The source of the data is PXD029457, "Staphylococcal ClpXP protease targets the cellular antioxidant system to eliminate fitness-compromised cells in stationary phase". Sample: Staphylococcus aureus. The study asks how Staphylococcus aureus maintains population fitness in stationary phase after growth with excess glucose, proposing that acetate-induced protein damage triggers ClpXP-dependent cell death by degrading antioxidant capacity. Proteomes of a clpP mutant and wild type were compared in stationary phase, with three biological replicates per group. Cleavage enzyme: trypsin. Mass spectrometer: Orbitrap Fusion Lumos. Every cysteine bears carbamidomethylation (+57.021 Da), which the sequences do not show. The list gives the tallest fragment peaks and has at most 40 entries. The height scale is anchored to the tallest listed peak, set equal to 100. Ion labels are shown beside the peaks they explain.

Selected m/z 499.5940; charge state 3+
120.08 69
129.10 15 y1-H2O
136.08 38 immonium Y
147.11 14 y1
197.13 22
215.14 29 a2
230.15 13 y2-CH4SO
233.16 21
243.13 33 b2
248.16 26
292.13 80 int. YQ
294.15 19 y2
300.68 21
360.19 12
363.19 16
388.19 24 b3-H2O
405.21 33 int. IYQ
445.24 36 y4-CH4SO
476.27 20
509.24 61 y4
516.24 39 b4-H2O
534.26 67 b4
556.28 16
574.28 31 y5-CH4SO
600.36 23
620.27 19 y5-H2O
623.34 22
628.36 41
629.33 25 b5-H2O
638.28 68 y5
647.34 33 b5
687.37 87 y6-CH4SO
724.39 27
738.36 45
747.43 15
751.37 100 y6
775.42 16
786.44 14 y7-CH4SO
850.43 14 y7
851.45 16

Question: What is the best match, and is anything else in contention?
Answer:
- EIYQIVLESQM(+15.99)K - confident

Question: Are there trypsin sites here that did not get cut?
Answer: Count: 0.

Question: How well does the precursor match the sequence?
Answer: We calculate m/z 499.5937, so the error is +0.6 ppm.